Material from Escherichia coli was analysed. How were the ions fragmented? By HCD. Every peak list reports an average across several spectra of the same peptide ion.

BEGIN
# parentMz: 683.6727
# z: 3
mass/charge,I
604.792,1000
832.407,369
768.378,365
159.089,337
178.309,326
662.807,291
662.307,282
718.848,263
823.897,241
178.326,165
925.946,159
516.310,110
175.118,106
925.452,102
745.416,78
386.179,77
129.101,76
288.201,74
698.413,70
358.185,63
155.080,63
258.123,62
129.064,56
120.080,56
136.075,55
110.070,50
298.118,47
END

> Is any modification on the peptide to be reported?
Yes, it bears deamidation on N8.

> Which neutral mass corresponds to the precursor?
Using (m/z − 1.00728) × 3, the mass is 2047.996 Da.

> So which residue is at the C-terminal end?
Residue: arginine (R).

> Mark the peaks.
175.12: y1+ +R
516.31: y4+ +LVE
604.79: y9++
662.31: y10++ +N(deam)
718.85: y11++ +I
768.38: y12++ +V
832.41: y13++ +Q
925.45: y14++ +W
129.06: b2+ +AG
386.18: b4+ +AW
823.90: b14++
358.19: a4+
258.12: int AW
136.08: immonium Y
159.09: immonium W
662.81: y10++ isotope
925.95: y14++ isotope

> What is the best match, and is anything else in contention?
AGAWQVIN(deam)YREEDLVER (confidence 99%)